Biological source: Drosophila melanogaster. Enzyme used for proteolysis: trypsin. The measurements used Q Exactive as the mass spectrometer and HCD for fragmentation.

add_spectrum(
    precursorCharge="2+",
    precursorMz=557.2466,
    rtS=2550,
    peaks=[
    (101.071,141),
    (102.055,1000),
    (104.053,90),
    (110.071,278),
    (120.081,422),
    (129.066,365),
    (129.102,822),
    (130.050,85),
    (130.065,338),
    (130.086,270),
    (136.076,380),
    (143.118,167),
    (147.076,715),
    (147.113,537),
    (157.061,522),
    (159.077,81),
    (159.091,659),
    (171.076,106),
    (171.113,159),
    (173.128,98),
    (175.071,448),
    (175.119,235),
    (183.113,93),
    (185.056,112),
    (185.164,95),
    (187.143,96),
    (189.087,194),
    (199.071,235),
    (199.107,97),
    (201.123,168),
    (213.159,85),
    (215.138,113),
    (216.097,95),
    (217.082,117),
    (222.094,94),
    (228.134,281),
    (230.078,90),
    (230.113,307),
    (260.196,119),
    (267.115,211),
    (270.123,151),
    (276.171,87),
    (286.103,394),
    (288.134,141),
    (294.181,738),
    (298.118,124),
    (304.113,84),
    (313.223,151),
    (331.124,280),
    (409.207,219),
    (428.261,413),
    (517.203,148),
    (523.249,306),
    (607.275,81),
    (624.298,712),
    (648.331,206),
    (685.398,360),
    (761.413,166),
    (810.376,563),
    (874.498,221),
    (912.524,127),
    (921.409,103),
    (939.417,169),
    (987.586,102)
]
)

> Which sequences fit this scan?
SSEWTNDFK
Estimated confidence: 99%
Runners-up: none close

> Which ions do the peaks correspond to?
mz,ion
102.055,Imm-E
120.081,Imm-F
129.102,y(1)-H2O
130.086,y(1)-NH3
147.076,a(2)
147.113,y(1)
157.061,b(2)-H2O
159.091,Imm-W
175.071,b(2)
189.087,int(SE-CO)
199.071,int(SE-H2O)
216.097,int(TN)
217.082,int(SE)
230.078,int(ND)
270.123,int(WT-H2O)
276.171,y(2)-H2O
286.103,b(3)-H2O
288.134,int(WT)
294.181,y(2)
304.113,b(3)
331.124,int(TND)
409.207,y(3)
517.203,int(WTND)
523.249,y(4)
607.275,y(5)-NH3
624.298,y(5)
810.376,y(6)
921.409,y(7)-H2O
939.417,y(7)

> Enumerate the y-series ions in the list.
y1, y2, y3, y4, y5, y6 and y7.

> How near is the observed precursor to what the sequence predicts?
Calculated m/z 557.2460 implies an error of +1.1 ppm.